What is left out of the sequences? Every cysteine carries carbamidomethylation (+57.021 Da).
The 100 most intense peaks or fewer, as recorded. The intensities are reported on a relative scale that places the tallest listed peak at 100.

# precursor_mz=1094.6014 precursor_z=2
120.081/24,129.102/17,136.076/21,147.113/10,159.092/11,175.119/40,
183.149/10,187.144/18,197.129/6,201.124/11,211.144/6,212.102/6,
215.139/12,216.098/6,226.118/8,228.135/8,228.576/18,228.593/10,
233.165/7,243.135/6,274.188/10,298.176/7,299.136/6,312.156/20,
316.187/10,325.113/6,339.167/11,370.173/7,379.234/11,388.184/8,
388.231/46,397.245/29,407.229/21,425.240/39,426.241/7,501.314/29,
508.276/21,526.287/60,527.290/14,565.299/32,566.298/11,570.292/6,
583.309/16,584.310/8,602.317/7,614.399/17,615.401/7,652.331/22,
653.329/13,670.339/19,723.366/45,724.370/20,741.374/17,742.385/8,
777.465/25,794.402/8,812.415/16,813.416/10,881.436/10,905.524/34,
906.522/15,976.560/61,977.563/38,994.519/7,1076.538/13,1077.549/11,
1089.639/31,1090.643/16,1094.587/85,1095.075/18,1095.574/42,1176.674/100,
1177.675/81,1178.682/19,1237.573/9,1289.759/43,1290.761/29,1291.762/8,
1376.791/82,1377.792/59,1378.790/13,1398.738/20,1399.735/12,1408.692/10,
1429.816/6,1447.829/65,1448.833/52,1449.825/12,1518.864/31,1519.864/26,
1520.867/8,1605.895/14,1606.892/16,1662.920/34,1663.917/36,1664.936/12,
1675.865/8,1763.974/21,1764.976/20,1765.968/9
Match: [Gln->pyro-Glu]-QVTITGSAASISLAQYLINVR
ID confidence: 99%
Calculated monoisotopic mass: 2187.1899 Da; Precursor error: -0.8 ppm; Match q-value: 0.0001; Precursor neutral mass: 2187.188 Da; Order not fixed by the main ion series: Q1-T3
Identified fragments:
immonium Y: 136.076
y1: 175.119
int TI-CO: 187.144
int TI-H2O: 197.129
int VT: 201.124
int TI: 215.139
int GSA: 216.098
int IN: 228.135
y2: 274.188
int TIT-H2O: 298.176
b3: 312.156
int TIT: 316.187
y3: 388.231
a4: 397.245
b4-H2O: 407.229
b4: 425.240
b4 13C: 426.241
y4: 501.314
b5-H2O: 508.276
b5: 526.287
b5 13C: 527.290
b6-H2O: 565.299
b6-H2O 13C: 566.298
b6: 583.309
b6 13C: 584.310
y5: 614.399
y5 13C: 615.401
b7-H2O: 652.331
b7-H2O 13C: 653.329
b7: 670.339
b8-H2O: 723.366
b8-H2O 13C: 724.370
b8: 741.374
y6: 777.465
b9-H2O: 794.402
b9: 812.415
b9 13C: 813.416
b10-H2O: 881.436
y7: 905.524
y7 13C: 906.522
y8: 976.560
y8 13C: 977.563
b11-H2O: 994.519
y9: 1089.639
y9 13C: 1090.643
y10: 1176.674
y10 13C: 1177.675
y10 13C2: 1178.682
y11: 1289.759
y11 13C: 1290.761
y11 13C2: 1291.762
y12: 1376.791
y12 13C: 1377.792
y12 13C2: 1378.790
y13-H2O: 1429.816
y13: 1447.829
y13 13C: 1448.833
y13 13C2: 1449.825
y14: 1518.864
y14 13C: 1519.864
y14 13C2: 1520.867
y15: 1605.895
y15 13C: 1606.892
y16: 1662.920
y16 13C: 1663.917
y17: 1763.974
y17 13C: 1764.976
y17 13C2: 1765.968

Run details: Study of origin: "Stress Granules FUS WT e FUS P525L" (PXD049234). Source species: Homo sapiens. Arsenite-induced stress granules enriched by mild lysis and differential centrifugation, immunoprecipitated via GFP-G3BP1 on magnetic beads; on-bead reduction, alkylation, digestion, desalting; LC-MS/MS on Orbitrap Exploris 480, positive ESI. The sample: material: stress granule immunoprecipitate; genotype: FUS wild type; treatment: anti-GFP pull-down (GFP-G3BP1); stress: sodium arsenite 0.5 mM. For digestion, trypsin was used. Peptides were fragmented with HCD and the spectra were recorded on Orbitrap Exploris 480.